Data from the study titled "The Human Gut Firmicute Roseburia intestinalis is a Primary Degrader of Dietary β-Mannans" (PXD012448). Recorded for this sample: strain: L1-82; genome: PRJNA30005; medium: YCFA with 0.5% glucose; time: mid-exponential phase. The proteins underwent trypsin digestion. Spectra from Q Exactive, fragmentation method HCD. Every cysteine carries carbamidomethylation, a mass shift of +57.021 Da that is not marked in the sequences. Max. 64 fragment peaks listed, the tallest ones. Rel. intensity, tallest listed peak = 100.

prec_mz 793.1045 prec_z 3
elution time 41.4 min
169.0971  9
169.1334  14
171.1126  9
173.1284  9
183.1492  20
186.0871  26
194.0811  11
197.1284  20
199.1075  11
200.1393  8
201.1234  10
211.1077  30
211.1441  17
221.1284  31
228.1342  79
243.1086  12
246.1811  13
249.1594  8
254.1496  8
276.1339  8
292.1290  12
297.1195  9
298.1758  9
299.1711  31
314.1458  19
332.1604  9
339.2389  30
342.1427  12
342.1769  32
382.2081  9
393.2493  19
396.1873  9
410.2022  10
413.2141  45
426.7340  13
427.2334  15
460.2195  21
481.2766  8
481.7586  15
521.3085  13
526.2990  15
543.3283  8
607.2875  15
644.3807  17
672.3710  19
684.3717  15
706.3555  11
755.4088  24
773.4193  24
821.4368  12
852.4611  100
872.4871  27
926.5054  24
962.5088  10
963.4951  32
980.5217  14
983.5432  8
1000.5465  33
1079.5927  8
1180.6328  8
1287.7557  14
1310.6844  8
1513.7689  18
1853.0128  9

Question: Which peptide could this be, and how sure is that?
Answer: VQNAIPLKGFETVQPAYQFVK
Estimated confidence: 99%

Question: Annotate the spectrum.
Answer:
246.1811: y2
393.2493: y3
197.1284: y3(2+)
521.3085: y4
684.3717: y5
755.4088: y6
852.4611: y7
426.7340: y7(2+)
980.5217: y8
1079.5927: y9
1180.6328: y10
1513.7689: y13
821.4368: y14(2+)
926.5054: y16(2+)
228.1342: b2
342.1769: b3
413.2141: b4
526.2990: b5
963.4951: y8-NH3
211.1077: b2-NH3
396.1873: b4-NH3
200.1393: a2
169.0971: internal PA
173.1284: internal TV-CO
183.1492: internal IP-CO
186.0871: internal NA
201.1234: internal TV
211.1441: internal IP
243.1086: internal QN
276.1339: internal QF
292.1290: internal YQ
299.1711: internal NAI
314.1458: internal QNA
332.1604: internal PAY
339.2389: internal PLK
427.2334: internal QNAI
460.2195: internal QPAY
543.3283: internal PLKGF
607.2875: internal PAYQF
672.3710: internal PLKGFE
706.3555: internal PAYQFV

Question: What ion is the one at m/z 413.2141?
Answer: It is b4 at m/z 413.2141: the first 4 residues (VQNA), charge 1+.